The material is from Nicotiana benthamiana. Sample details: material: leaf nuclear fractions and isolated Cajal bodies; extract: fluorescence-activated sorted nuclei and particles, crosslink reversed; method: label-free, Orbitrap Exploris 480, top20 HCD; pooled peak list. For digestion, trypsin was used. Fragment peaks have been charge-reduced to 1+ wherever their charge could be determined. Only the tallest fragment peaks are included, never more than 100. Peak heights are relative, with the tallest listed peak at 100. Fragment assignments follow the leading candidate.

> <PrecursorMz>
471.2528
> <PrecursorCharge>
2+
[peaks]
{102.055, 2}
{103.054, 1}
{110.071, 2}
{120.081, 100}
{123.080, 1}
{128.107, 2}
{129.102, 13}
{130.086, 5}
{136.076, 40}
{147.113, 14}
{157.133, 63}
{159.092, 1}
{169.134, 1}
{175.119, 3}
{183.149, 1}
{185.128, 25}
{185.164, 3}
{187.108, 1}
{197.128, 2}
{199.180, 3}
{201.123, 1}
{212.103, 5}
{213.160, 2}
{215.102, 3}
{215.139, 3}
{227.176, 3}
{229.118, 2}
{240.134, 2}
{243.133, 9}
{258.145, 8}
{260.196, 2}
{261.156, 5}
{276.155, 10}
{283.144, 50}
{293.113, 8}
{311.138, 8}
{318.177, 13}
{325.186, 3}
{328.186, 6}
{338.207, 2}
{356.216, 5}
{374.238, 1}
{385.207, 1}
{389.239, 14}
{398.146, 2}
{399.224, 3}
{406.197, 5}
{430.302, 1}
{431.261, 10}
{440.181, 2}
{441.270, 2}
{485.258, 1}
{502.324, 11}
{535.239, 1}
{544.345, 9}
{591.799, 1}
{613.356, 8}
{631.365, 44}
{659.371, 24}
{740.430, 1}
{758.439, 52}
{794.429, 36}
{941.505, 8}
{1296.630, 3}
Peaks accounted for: E immonium 102.06, F immonium 120.08, y1-H2O 129.10, y1-NH3 130.09, Y immonium 136.08, y1 147.11, int IL-CO 199.18, int EI-CO 215.14, int IL 227.18, int EI 243.13, y2-H2O 258.15, y2 276.16, a2 283.14, int YE 293.11, b2 311.14, int EIL-H2O 338.21, int EIL 356.22, y3 389.24, int YEI 406.20, b3 440.18, int EILE 485.26, y4 502.32, y5-H2O 613.36, y5 631.37, y6 794.43
Candidates, best first:
1) FYEILEK (99%)
Elemental formula: C46H68N8O13
Cleavages seen: 6 of 6
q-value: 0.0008